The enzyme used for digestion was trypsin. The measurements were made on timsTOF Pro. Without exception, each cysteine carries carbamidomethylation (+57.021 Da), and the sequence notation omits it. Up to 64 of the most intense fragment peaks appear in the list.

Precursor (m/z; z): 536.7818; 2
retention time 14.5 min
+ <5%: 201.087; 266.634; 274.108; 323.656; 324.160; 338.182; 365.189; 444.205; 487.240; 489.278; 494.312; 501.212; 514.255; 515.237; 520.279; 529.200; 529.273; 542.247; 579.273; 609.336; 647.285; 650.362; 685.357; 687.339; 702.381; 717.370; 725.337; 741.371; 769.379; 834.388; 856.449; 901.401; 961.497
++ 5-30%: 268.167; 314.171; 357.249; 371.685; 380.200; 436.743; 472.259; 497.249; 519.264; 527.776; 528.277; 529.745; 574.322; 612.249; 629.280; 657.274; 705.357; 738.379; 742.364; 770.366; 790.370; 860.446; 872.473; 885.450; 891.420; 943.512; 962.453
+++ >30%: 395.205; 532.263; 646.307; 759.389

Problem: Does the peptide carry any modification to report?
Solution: The answer is no.

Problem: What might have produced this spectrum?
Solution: {"EAILNHGYR": "near certain, 99%"}

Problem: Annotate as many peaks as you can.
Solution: 338.18 y2, 395.21 y3, 532.26 y4, 266.63 y4^2, 646.31 y5, 323.66 y5^2, 759.39 y6, 380.20 y6^2, 872.47 y7, 436.74 y7^2, 943.51 y8, 472.26 y8^2, 201.09 b2, 314.17 b3, 514.26 y4-H2O, 515.24 y4-NH3, 629.28 y5-NH3, 742.36 y6-NH3, 371.69 y6-NH3^2, 717.37 b7-H2O, 527.78 prec-H2O^2, 528.28 prec-H2O^2 isotope

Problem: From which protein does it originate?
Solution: Mediator of RNA polymerase II transcription subunit 4 (MED4, A0A813PBN3, Adineta ricciae), residues 309 to 317 (not unique: other genes encoding it, 4).

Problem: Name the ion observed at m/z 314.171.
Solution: For m/z 314.171, the assignment is b3: the first 3 residues (EAI), charge 1+.

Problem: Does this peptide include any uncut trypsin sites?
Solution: Missed cleavages: none.

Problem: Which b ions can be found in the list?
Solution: b2 and b3.